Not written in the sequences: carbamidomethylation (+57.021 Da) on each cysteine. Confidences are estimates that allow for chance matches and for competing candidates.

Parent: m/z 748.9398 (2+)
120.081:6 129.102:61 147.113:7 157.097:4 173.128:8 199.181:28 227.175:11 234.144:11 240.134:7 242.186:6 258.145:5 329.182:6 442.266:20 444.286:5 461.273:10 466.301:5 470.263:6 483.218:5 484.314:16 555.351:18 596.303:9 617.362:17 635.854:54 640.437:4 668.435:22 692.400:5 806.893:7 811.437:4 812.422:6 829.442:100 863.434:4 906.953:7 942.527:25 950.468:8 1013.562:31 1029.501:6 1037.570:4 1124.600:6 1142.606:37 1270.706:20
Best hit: IIKEALPDGVNISK (0.99)
Monoisotopic mass: 1495.8610 Da; Precursor error: +2.7 ppm; Share of listed intensity explained: 90%; Protein: DNA polymerase epsilon subunit 3 (POLE3, Q9NRF9)
Peak labels: 829.44: y8, 129.10: y1-H2O, 635.85: y12^2, 1142.61: y11, 1013.56: y10, 199.18: a2, 942.53: y9, 668.44: b6, 1270.71: y12, 442.27: internal IKEA, 555.35: b5, 617.36: y6, 484.31: b4, 227.18: b2, 234.14: y2, 461.27: y4, 596.30: internal PDGVNI, 147.11: y1, 240.13: internal KE-H2O, 242.19: internal IK, 329.18: internal KEA, 1124.60: y11-H2O, 812.42: y8-NH3, 466.30: b4-H2O, 258.15: internal KE, 483.22: internal PDGVN, 692.40: y13^2, 811.44: y8-H2O, 640.44: a6, 157.10: internal GV

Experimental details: Sampled organism(s): Homo sapiens. Sample conditions: strain: HCC1937; material: cells; extract: HLA class I bound peptides (immunoprecipitation); method: Q Exactive. Peptide fragmentation: HCD.